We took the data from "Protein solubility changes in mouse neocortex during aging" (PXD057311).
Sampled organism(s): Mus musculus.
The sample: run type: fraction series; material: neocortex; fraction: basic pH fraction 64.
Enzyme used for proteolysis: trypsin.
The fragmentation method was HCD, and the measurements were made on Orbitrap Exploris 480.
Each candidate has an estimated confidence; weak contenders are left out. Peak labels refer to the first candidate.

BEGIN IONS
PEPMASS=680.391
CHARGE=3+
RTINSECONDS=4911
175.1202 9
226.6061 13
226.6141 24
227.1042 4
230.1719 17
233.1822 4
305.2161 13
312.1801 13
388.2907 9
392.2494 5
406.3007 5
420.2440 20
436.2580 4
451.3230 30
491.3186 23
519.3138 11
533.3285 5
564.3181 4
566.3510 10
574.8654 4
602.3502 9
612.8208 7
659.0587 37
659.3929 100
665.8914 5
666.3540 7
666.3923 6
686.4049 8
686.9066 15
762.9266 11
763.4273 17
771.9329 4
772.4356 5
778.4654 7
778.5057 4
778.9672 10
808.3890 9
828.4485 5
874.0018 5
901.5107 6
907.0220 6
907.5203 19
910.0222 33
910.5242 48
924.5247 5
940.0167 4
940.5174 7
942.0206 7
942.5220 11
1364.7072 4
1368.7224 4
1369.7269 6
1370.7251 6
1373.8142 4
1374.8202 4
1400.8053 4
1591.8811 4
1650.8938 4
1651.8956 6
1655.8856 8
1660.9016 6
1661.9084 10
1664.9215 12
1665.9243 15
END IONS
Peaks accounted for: y1+ +K(tmtpro) 451.3230 | y2+ +D 566.3510 | y4+ +VL 778.5057 | y9+ 1373.8142 | b1+ +(tmtpro)-D 420.2440 | b2+ +V 519.3138 | b3+ +M(ox) 666.3540 | b3-CH4SO+ 602.3502 | b5-CH4SO+ 828.4485 | a1+ 392.2494 | a2+ 491.3186 | prec-CH4SO+++ 659.0587 | tag ion 305.2161 | y9+ 13C 1374.8202
Peptide: (tmtpro)-DVM(ox)PEVNRVLDK(tmtpro), probability 0.99
Theoretical neutral mass: 2038.1378 Da | Explained intensity: 25% | Precursor neutral mass: 2038.151 Da